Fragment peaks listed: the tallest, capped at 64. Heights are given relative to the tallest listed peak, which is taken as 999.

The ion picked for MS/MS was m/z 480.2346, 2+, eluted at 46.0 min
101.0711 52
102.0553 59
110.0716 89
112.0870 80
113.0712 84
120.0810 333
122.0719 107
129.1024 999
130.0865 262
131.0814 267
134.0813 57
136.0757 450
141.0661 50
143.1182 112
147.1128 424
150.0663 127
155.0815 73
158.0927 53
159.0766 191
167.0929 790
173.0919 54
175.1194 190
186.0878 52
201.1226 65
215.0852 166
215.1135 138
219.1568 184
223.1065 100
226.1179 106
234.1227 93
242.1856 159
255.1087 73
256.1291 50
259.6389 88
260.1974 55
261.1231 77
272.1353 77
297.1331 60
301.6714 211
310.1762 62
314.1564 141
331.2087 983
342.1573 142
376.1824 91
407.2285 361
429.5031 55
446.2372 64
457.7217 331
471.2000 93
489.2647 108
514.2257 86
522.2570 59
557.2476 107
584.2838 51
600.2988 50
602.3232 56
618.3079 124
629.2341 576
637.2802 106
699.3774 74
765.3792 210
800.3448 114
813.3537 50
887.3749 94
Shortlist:
- H(+57.02)FELGGDK [80%]
- (+57.02)-HFELGGDK [10%]
Same sequence; the site is what is uncertain.
Peak assignments for the first candidate: 129.1024 = y1-H2O | 167.0929 = a1 | 147.1128 = y1 | 120.0810 = F immonium | 130.0865 = y1-NH3 | 765.3792 = y7 | 342.1573 = b2 | 618.3079 = y6 | 489.2647 = y5 | 471.2000 = b3 | 376.1824 = y4 | 110.0716 = H immonium | 102.0553 = E immonium | 584.2838 = b4 | 813.3537 = b7 | 600.2988 = y6-H2O

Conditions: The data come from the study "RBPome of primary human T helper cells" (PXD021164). The sample was sourced from Homo sapiens. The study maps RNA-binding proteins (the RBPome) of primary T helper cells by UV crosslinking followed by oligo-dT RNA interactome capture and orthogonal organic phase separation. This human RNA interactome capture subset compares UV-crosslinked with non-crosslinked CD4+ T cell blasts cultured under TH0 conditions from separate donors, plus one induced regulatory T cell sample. Sample conditions: material: CD4+ T helper cells (TH0 culture); treatment: UV crosslinking; extract: oligo-dT RNA interactome capture eluate, RNase treated. Proteolytic enzyme: trypsin. The instrument in this experiment was Q Exactive HF; ions were fragmented by HCD.